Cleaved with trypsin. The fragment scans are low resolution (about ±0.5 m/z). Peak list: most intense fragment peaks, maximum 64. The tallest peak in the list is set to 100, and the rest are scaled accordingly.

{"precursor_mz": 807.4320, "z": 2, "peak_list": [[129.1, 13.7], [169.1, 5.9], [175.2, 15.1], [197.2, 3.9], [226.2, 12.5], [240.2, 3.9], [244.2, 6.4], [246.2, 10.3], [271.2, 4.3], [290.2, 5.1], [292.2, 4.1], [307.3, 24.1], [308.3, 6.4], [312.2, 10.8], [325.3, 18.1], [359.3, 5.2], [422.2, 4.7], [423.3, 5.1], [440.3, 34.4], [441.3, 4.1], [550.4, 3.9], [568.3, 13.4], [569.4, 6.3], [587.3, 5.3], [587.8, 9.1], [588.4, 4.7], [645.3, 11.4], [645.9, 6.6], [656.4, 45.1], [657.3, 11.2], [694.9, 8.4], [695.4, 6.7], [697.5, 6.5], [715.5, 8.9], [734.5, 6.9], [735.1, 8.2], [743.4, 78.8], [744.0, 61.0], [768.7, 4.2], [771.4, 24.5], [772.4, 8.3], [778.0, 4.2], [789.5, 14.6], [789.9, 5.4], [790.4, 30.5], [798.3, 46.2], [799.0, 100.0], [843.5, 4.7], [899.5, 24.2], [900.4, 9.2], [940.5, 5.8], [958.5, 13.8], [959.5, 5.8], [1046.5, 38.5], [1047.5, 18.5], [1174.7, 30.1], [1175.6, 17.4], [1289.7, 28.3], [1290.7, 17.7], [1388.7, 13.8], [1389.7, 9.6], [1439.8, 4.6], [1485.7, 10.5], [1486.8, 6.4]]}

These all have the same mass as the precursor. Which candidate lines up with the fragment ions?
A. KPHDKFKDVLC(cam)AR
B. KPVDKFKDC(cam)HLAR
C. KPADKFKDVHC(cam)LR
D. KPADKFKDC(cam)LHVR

B, i.e. KPVDKFKDC(cam)HLAR.

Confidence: 99%
Labelled peaks:
* 743.4 = y12²⁺
* 798.3 = precursor-H2O²⁺
* 656.4 = y5
* 1046.5 = y8
* 440.3 = b4
* 1174.7 = y9
* 1289.7 = y10
* 771.4 = y6
* 899.5 = y7
* 307.3 = b3-H2O
* 1047.5 = y8+i
* 325.3 = b3
* 1290.7 = y10+i
* 1175.6 = y9+i
* 175.2 = y1
* 1388.7 = y11
* 958.5 = b8
* 568.3 = b5
* 226.2 = b2
* 645.3 = y10²⁺
* 657.3 = y5+i
* 1485.7 = y12
* 246.2 = y2
* 1389.7 = y11+i
* 900.4 = y7+i
* 587.8 = y9²⁺
* 715.5 = b6
* 694.9 = y11²⁺
* 772.4 = y6+i
* 734.5 = y12-H2O²⁺
* 697.5 = b6-H2O
* 1486.8 = y12+i
* 569.4 = b5+i
* 940.5 = b8-H2O
* 959.5 = b8+i
* 359.3 = y3
* 423.3 = b4-NH3
* 843.5 = b7
* 422.2 = b4-H2O
* 1439.8 = b12
* 441.3 = b4+i
* 550.4 = b5-H2O